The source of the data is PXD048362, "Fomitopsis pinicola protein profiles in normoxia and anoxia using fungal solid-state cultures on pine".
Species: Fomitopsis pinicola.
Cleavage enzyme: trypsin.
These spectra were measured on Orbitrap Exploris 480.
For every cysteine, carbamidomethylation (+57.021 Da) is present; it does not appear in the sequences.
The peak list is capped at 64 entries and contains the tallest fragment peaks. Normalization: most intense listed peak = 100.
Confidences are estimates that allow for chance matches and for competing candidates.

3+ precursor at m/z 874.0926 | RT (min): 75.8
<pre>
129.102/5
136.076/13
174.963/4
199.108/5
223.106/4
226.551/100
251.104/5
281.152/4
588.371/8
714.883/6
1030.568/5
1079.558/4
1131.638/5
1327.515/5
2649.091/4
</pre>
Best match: NEDKYANVEEPEATAEEIALSGIK - possible, 60%
Precursor neutral mass: 2619.256 Da
Annotated peaks: 588.371 (y6), 1030.568 (y10), 1131.638 (y11), 714.883 (y14(2+)), 129.102 (y1-H2O), 136.076 (imm Y)